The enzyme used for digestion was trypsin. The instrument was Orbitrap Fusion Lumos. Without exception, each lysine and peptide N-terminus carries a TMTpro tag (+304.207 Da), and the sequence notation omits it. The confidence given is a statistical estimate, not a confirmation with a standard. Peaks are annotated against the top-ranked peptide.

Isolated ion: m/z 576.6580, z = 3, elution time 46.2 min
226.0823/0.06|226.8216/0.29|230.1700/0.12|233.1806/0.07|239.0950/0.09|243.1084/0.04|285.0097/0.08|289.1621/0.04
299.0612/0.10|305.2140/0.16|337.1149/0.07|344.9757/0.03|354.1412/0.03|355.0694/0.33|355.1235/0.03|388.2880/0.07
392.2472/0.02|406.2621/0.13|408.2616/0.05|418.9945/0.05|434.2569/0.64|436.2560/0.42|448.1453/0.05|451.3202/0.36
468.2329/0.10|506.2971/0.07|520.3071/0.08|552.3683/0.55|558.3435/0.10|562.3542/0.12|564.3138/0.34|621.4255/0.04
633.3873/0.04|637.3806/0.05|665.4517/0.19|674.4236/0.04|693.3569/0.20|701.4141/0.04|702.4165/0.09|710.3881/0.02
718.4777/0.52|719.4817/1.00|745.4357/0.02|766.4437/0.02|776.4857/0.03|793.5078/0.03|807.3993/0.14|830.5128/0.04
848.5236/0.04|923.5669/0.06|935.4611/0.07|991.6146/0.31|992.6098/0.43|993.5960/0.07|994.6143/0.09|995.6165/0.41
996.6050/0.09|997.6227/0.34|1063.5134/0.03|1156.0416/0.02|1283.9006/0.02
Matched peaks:
305.2140: intact tag
408.2616: a1+
436.2560: b1+
451.3202: y1+
552.3683: y2+
564.3138: b2+
665.4517: y3+
693.3569: b3+
776.4857: y4-NH3+
793.5078: y4+
807.3993: b4+
935.4611: b5+
1063.5134: b6+
ID: MQENQQITK, probability 0.99
Formula: C61[13C]14H128N16[15N]4O23S
Theoretical neutral mass: 1726.9533 Da
Precursor error: -0.7 ppm
Cleavages seen: 8 of 8
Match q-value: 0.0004
Measured neutral mass: 1726.952 Da
Order taken from the database: none